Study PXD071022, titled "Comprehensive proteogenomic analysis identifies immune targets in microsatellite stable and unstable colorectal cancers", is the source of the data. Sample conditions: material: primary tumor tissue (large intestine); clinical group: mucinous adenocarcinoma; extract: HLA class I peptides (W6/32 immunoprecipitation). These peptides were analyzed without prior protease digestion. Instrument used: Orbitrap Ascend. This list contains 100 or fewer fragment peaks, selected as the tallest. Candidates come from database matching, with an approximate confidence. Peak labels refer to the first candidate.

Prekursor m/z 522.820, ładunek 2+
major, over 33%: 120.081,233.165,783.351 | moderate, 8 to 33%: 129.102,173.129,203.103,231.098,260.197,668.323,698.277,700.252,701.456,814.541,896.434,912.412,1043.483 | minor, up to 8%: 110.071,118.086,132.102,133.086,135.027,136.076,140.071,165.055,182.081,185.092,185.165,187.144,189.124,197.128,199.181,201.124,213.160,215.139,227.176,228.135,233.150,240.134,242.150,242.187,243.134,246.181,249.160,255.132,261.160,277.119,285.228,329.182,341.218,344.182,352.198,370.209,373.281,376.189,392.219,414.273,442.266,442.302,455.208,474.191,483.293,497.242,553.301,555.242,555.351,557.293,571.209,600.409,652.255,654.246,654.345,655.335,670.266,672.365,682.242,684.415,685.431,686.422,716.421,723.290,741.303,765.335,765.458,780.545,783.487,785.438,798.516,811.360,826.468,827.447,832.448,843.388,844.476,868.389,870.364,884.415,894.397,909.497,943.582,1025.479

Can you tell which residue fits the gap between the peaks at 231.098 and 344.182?
Gap of 113.084 observed, consistent with residue mass 113.084 for leucine or isoleucine (L/I).

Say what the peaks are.
y(1) +I at 132.10, y(2) +K at 260.20, y(3) +I at 373.28, y(5) +NL at 600.41, y(6) +T at 701.46, y(7) +L at 814.54, y(8) +E at 943.58, b(2) +TE at 231.10, b(3) +L at 344.18, b(7) at 785.44, y(2)-H2O at 242.19, b(6)-H2O at 654.35, b(6)-NH3 at 655.34, a(2) at 203.10

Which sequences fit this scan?
TELTNLIKI
Reliability: 0.99

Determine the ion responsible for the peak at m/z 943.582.
m/z 943.582 is due to y(8), that is, the last 8 residues (ELTNLIKI), charge 1+.

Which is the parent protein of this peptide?
Structural maintenance of chromosomes protein 5 (SMC5, Q8IY18), residues 751 to 759.

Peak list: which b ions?
b2, b3 and b7.